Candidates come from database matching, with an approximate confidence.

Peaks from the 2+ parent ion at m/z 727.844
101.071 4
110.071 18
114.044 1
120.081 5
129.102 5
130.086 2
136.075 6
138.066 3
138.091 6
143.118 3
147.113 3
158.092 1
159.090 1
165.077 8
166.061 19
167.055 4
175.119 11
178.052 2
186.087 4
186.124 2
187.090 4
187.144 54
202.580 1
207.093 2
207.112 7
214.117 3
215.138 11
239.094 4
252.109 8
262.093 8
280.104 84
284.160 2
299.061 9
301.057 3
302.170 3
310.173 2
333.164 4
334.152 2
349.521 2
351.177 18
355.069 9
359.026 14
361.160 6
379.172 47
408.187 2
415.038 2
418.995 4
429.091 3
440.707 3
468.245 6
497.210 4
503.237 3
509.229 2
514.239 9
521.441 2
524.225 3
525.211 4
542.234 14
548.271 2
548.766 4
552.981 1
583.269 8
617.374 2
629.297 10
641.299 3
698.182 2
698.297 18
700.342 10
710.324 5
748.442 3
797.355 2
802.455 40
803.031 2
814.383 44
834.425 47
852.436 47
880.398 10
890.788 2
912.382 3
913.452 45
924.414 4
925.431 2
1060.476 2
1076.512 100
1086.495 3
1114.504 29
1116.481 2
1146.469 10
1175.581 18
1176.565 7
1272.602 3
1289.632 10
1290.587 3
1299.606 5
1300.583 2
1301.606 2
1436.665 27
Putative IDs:
1. [Formyl]-HNVYVNAGFYSR (confidence 0.90)
Molecular formula: C66H91N19O19; Theoretical neutral mass: 1453.6739 Da; From protein: TonB-dependent Receptor Plug Domain (SAMN05444388_10978, A0A1M5S0F2); Residues: 644-655; Taxon: Flavobacterium johnsoniae; Residues whose order the peaks leave open: G8-S11
What each peak is:
- y1 +R, 175.119
- y5, 629.297
- y6 +A, 700.342
- y7 +N, 814.383
- y8 +V, 913.452
- y9 +Y, 1076.512
- y10 +V, 1175.581
- y11 +N, 1289.632
- b1 +[Formyl]-H, 166.061
- b2 +N, 280.104
- b3 +V, 379.172
- b4 +Y, 542.234
- b5 +V, 641.299
- y1-NH3, 158.092
- y3-NH3, 408.187
- y7-NH3, 797.355
- y11-NH3, 1272.602
- b2-H2O, 262.093
- b3-H2O, 361.160
- b4-H2O, 524.225
- b4-NH3, 525.211
- a1, 138.066
- a2, 252.109
- a3, 351.177
- a4, 514.239
- int(NA), 186.087
- int(NV-CO), 186.124
- int(NV), 214.117
- immonium H, 110.071
- immonium F, 120.081
- immonium Y, 136.075

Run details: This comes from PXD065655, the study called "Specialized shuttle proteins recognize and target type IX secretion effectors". Material from Flavobacterium johnsoniae was analysed. Conditions of this sample: strain: CJ1827 (streptomycin-resistant derivative of ATCC 17061); material: cell lysate; medium: Casitone Yeast Extract (CYE); extract: anti-GFP co-immunoprecipitation after DSSO cross-linking. Protease: trypsin. The peptides were measured on Q Exactive Plus. The peak lists were processed by MaxQuant, which moves fragments of known charge to their 1+ m/z.